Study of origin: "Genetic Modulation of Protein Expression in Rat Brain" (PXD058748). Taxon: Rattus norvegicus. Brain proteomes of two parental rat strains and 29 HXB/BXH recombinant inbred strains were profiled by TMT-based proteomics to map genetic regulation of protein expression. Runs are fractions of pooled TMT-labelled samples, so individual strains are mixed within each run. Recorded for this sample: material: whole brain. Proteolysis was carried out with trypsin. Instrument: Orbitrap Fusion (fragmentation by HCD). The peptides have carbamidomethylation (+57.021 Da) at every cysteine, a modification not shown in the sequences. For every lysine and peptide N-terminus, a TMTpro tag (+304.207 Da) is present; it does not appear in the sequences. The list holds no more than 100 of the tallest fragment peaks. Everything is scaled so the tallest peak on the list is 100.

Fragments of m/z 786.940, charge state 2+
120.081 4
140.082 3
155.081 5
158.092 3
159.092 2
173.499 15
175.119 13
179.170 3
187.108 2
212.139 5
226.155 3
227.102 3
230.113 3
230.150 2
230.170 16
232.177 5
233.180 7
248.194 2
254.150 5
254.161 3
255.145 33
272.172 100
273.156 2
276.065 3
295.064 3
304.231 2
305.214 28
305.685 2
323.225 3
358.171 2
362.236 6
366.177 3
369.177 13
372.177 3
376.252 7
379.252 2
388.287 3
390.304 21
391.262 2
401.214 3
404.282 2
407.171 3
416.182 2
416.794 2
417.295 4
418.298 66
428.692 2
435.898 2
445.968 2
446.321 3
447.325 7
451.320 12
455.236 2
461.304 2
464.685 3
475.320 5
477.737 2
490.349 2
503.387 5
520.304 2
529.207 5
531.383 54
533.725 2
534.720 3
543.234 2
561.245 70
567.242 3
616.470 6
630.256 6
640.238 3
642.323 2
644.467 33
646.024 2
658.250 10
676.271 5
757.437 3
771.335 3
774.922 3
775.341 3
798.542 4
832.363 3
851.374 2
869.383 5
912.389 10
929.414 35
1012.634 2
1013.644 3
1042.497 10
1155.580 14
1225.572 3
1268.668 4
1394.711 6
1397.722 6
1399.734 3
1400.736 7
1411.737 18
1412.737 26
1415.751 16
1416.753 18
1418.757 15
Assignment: LLLPGVDCEPR, confident, 99%
Formula: C63[13C]7H118N16[15N]2O20S
Monoisotopic mass: 1571.8666 Da
Explained intensity: 63%
Cleavages seen: 10 of 10
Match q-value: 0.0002
Interpreted peaks:
- y1, 175.119
- y2, 272.172
- y3, 401.214
- y4, 561.245
- y5, 676.271
- y6, 775.341
- y7, 832.363
- y8, 929.414
- y9, 1042.497
- y10, 1155.580
- b1, 418.298
- b2, 531.383
- b3, 644.467
- b5, 798.542
- b7, 1012.634
- y1-NH3, 158.092
- y2-H2O, 254.161
- y2-NH3, 255.145
- y4-H2O, 543.234
- y8-NH3, 912.389
- a1, 390.304
- a2, 503.387
- a3, 616.470
- internal PG, 155.081
- internal EP, 227.102
- internal PGV, 254.150
- internal DC, 276.065
- internal PGVD, 369.177
- internal PGVDC, 529.207
- internal PGVDCE, 658.250
- intact tag, 305.214
- b7 M+1, 1013.644